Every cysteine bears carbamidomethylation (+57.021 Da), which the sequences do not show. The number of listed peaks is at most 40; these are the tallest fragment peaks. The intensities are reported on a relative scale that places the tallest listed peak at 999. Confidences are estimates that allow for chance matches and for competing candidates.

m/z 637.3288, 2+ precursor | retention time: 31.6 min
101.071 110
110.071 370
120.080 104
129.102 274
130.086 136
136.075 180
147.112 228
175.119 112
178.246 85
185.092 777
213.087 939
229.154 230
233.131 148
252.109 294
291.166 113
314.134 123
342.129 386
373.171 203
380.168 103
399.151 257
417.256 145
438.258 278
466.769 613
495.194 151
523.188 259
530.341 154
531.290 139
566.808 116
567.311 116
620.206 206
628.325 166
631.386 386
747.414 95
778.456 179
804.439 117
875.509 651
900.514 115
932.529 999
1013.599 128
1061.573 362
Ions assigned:
  147.112 y1 +K
  417.256 y3 +NR
  530.341 y4 +I
  631.386 y5 +T
  778.456 y6 +F
  875.509 y7 +P
  438.258 y7(2+)
  932.529 y8 +G
  466.769 y8(2+)
  1061.573 y9 +E
  531.290 y9(2+)
  566.808 y10(2+) +A
  213.087 b2 +[Delta:H(2)C(2)]-DA
  342.129 b3 +E
  399.151 b4 +G
  129.102 y1-H2O
  130.086 y1-NH3
  185.092 a2
  314.134 a3
  628.325 precursor-H2O(2+)
  120.080 immonium F
  567.311 y10(2+)+i
Peptide: [Delta:H(2)C(2)]-DAEGPFTINRK
Conf.: 0.90
Theoretical neutral mass: 1272.6462 Da
Precursor mass error: -2.5 ppm
Bond coverage: 9 of 10
Precursor neutral mass: 1272.643 Da
Residues whose order the peaks leave open: N9-R10

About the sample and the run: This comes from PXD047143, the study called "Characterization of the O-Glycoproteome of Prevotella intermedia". Sample species: Prevotella intermedia ATCC 25611 = DSM 20706. Sample conditions: strain: ATCC 25611. The peptides result from digestion with trypsin. Spectrometer: Orbitrap Fusion Lumos.